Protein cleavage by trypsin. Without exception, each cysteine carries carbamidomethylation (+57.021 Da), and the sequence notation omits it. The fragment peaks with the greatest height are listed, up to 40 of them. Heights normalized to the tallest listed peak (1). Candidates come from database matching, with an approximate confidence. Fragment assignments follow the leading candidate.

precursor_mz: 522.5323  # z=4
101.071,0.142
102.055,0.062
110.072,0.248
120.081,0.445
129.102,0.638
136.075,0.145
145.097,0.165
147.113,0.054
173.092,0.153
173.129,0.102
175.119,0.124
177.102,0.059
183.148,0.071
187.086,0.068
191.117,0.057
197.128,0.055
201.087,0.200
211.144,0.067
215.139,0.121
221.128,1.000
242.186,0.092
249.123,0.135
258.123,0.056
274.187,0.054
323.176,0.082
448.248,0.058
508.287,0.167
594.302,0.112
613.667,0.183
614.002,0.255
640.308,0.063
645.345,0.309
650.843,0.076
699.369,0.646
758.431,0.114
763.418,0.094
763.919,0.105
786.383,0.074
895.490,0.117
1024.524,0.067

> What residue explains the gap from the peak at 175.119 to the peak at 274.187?
gap=99.068; residue=valine (V); residue mass=99.068

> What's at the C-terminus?
R, arginine.

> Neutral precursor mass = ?
Take the m/z, subtract 1.00728, multiply what remains by 4, and you get 2086.100 Da.

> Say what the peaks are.
175.119 is y1 +R; 274.187 is y2 +V; 508.287 is y4 +AY; 645.345 is y5 +H; 323.176 is y5++; 758.431 is y6 +L; 895.490 is y7 +H; 448.248 is y7++; 1024.524 is y8 +E; 594.302 is y9++ +Y; 650.843 is y10++ +L; 699.369 is y11++ +P; 763.418 is y12++ +K; 613.667 is y15+++ +AEI; 249.123 is b2 +TF; 221.128 is a2; 173.092 is internal AE-CO; 183.148 is internal PL-CO; 201.087 is internal AE; 211.144 is internal PL; 242.186 is internal IK; 640.308 is internal PLYEH; 102.055 is imm. E; 110.072 is imm. H; 120.081 is imm. F; 136.075 is imm. Y; 614.002 is y15+++ M+1; 763.919 is y12++ M+1

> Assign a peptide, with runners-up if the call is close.
TFAEIKPLYEHLHAYVR 99%

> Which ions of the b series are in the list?
b2.

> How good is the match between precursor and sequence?
From the calculated m/z, 522.5323, an error of 0.0 ppm follows.

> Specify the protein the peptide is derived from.
Angiotensin-converting enzyme 2 (Ace2, Q8R0I0), residues 229 to 245.